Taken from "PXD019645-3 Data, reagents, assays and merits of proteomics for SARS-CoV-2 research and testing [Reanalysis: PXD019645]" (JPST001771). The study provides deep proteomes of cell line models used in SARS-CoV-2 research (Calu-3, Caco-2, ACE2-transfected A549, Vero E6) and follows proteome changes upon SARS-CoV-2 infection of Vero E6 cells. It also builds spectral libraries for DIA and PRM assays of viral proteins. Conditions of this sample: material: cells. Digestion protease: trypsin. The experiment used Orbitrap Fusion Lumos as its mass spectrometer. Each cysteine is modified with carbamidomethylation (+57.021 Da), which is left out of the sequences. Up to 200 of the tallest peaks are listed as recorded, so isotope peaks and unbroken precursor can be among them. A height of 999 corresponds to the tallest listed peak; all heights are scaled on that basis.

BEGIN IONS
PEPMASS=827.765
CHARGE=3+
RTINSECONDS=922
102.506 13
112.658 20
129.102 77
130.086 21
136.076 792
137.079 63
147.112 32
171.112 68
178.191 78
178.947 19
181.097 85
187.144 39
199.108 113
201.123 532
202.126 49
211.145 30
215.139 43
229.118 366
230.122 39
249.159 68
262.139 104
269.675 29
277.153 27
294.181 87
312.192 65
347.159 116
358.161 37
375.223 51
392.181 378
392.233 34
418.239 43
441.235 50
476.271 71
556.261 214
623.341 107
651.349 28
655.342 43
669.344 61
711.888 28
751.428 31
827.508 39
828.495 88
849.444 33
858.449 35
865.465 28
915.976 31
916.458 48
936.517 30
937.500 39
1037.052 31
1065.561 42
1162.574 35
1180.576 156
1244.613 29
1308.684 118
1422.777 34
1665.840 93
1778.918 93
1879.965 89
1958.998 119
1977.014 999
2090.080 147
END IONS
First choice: DLYLPTIEDIKDEANKFTIDK (confidence 99%)
Mods: none; Calculated mass: 2480.2686 Da; Cleavages seen: 17 of 20; Observed mass: 2480.273 Da; Residues the ladder does not order: D1-L2, E8-I10
Ion assignments: 147.112: y1 | 262.139: y2 | 375.223: y3 | 476.271: y4 | 623.341: y5 | 751.428: y6 | 865.465: y7 | 936.517: y8 | 1065.561: y9 | 1180.576: y10 | 1308.684: y11 | 1665.840: y14 | 1778.918: y15 | 1879.965: y16 | 1977.014: y17 | 2090.080: y18 | 229.118: b2 | 392.181: b3 | 651.349: b11^2+ | 129.102: y1-18 | 130.086: y1-17 | 1162.574: y10-18 | 1958.998: y17-18 | 1037.052: y18-17^2+ | 201.123: a2 | 171.112: PT-28 internal | 181.097: PT-18 internal | 187.144: TI-28 internal | 199.108: PT internal | 211.145: LP internal | 215.139: TI internal | 249.159: LY-28 internal | 277.153: LY internal | 294.181: LPT-18 internal | 312.192: LPT internal | 358.161: IED internal | 441.235: PTIE internal | 556.261: PTIED internal | 669.344: PTIEDI internal | 136.076: imm Y | 137.079: imm Y isotope | 202.126: a2 isotope | 230.122: b2 isotope